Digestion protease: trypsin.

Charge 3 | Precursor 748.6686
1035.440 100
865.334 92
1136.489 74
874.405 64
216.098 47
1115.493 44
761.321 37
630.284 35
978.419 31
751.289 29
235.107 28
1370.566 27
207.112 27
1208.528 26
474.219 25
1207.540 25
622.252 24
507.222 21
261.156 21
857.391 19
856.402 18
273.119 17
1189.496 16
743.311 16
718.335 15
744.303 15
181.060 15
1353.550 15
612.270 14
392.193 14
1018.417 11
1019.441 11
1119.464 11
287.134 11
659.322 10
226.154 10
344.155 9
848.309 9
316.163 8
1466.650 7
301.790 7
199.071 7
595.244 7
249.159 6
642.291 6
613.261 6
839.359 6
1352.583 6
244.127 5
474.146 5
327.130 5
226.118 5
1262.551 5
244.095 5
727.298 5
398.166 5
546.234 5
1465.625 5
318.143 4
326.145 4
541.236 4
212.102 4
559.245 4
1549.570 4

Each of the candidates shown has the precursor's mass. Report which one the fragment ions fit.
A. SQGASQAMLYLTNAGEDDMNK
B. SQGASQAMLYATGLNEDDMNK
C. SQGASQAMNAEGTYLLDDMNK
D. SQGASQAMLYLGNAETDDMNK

Option B.

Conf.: 0.99
Marked peaks:
199.071 b2-NH3+
207.112 internal YA-CO
216.098 b2+
235.107 internal YA
244.095 internal NE
244.127 y2-NH3+
261.156 y2+
273.119 b3+
287.134 internal ASQ
316.163 a4+
326.145 b4-H2O+
327.130 b4-NH3+
344.155 b4+
392.193 y3+
474.146 internal NEDD
507.222 y4+
541.236 b6-H2O+
559.245 b6+
612.270 b7-H2O+
613.261 b7-NH3+
622.252 y5+
630.284 b7+
743.311 b8-H2O+
744.303 b8-NH3+
751.289 y6+
761.321 b8+
848.309 y7-NH3+
856.402 b9-H2O+
857.391 b9-NH3+
865.334 y7+
874.405 b9+
978.419 y8+
1018.417 y9-NH3+
1035.440 y9+
1119.464 y10-NH3+
1136.489 y10+
1207.540 y11+
1352.583 y12-H2O+
1353.550 y12-NH3+
1466.650 y13-NH3+